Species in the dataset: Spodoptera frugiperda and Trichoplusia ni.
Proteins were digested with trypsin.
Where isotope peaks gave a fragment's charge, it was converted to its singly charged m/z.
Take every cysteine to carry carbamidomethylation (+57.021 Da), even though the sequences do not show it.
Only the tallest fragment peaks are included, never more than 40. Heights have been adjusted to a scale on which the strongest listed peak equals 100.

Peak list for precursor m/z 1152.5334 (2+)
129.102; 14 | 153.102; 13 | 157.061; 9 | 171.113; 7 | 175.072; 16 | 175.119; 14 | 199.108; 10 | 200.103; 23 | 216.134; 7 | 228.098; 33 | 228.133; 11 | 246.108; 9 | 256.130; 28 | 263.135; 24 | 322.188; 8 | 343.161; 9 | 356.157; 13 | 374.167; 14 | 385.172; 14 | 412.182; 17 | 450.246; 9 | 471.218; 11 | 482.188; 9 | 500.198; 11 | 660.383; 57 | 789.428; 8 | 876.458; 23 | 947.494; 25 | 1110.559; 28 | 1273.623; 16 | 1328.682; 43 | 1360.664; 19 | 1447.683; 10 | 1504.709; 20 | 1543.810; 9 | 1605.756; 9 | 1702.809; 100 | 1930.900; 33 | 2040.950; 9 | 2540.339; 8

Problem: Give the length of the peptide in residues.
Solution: Length: 21 residues.

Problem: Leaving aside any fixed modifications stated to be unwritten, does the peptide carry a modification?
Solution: None.

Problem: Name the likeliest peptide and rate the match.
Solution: SSAQPMPTGSSYYASEPIQFR (confidence 99%)

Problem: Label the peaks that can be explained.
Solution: y15+ = 1702.81, y5+ = 660.38, b3-H2O+ = 228.10, y17+ = 1930.90, internal PTG = 256.13, y9+ = 1110.56, y8+ = 947.49, internal AQ = 200.10, y7+ = 876.46, y13+ = 1504.71, y11+ = 1360.66, y10+ = 1273.62, b2+ = 175.07, internal ASEP = 385.17, b4+ = 374.17, y1+ = 175.12, b4-H2O+ = 356.16, b5+ = 471.22, y12+ = 1447.68, internal PT = 199.11, y14+ = 1605.76, y18-H2O+ = 2040.95, b3+ = 246.11, b2-H2O+ = 157.06, internal PTGS = 343.16, y3+ = 450.25, y6+ = 789.43, y2+ = 322.19, internal PT-CO = 171.11

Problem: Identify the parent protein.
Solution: SFRICE_001244 (LOC118271247, A0A2H1V8B2, Spodoptera frugiperda), residues 24 to 44.